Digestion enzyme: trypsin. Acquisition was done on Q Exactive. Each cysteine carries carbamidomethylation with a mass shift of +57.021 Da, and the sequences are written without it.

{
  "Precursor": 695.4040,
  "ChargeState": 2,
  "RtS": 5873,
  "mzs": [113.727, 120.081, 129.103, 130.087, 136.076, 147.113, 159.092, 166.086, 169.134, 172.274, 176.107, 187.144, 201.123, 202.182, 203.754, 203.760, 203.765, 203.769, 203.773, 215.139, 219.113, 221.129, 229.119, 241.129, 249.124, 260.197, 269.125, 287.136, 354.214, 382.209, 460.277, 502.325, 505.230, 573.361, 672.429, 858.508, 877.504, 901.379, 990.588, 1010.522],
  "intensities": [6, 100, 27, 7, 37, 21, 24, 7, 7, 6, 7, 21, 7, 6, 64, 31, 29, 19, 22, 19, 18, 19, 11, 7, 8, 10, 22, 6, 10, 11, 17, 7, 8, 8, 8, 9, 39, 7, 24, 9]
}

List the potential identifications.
{"GGATLIFEVELLK": 0.99}

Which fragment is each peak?
F immonium at 120.081 | y7 at 877.504 | y1-H2O at 129.103 | y8 at 990.588 | b4-H2O at 269.125 | y1 at 147.113 | b5-H2O at 382.209 | y2 at 260.197 | internal FEVE at 505.230 | y1-NH3 at 130.087 | y4 at 502.325 | b4 at 287.136

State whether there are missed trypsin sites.
No site was missed.

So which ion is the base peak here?
m/z 120.081 is due to F immonium, that is, the immonium ion of phenylalanine.

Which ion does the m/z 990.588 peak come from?
The peak at m/z 990.588 belongs to y8, i.e. the last 8 residues (IFEVELLK), charge 1+.